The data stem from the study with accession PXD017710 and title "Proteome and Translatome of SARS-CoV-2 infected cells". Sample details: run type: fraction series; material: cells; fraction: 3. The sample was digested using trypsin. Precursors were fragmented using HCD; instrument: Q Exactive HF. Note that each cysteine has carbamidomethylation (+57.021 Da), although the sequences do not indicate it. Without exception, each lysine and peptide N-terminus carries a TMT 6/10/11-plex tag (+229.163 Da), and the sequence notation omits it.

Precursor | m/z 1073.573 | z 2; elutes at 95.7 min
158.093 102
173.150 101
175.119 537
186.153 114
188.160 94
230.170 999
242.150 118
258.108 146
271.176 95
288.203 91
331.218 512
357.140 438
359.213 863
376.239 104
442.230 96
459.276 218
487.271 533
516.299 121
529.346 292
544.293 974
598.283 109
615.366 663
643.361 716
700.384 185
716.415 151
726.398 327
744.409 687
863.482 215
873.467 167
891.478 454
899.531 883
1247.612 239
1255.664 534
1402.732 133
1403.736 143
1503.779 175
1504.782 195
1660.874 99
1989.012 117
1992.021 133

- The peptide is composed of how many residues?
  17 amino acid residues.

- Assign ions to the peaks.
  y1 (175.119), y2 (288.203), y4 (529.346), y7 (899.531), y11 (1255.664), y12 (1402.732), y13 (1503.779), b1 (359.213), b2 (487.271), b3 (544.293), b4 (643.361), b5 (744.409), b6 (891.478), b10 (1247.612), y1-NH3 (158.093), y2-NH3 (271.176), b5-H2O (726.398), b6-H2O (873.467), a1 (331.218), a2 (459.276), a3 (516.299), a4 (615.366), a5 (716.415), a6 (863.482), int(IQ) (242.150), int(QE) (258.108), int(PSGD) (357.140), int(PSGDIQ) (598.283), intact tag (230.170), y12 iso1 (1403.736), y13 iso1 (1504.782)

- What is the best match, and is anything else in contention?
  1. EQGVTFPSGDIQEQLIR [confident]

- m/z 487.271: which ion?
  The signal at m/z 487.271 is annotated b2: the first 2 residues (EQ), charge 1+.

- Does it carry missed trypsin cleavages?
  There are none.